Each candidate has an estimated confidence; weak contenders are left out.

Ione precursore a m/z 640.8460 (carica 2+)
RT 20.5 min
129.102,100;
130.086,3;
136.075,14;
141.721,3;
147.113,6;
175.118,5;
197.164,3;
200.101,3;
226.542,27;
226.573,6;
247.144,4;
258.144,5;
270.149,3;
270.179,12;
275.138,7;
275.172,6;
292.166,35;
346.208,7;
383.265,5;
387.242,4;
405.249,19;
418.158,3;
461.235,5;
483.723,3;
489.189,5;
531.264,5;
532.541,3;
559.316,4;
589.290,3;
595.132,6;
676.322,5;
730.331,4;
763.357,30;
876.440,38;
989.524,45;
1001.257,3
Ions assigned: 147.11: y1, 275.17: y2, 346.21: y3, 461.24: y4, 589.29: y5, 676.32: y6, 763.36: y7, 876.44: y8, 989.52: y9, 559.32: y10^2, 292.17: b2, 405.25: b3, 129.10: y1-18, 130.09: y1-17, 258.14: y2-17, 275.14: b2-17, 387.24: b3-18, 200.10: int. AQ, 418.16: int. SSQD, 136.08: Y immonium
Candidate: YKIISSQDAQK
Match confidence: 0.99
Elemental formula: C56H93N15O19
Precursor mass error: +0.2 ppm
Bonds covered: 10 of 10
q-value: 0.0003
From protein: Peptide ABC transporter substrate-binding protein (CBS1_06675, A0ABX5QSF3)
Organism: Fervidobacterium changbaicum
Observed mass: 1279.677 Da
Cleavage: one end was not made by the enzyme
Residues whose order the peaks leave open: none

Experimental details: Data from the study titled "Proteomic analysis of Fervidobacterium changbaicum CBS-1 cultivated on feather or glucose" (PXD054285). This sample is of Fervidobacterium changbaicum origin. The sample: strain: CBS-1; genome: CP026721. Digested with trypsin. What were the spectra measured on? Orbitrap Exploris 480.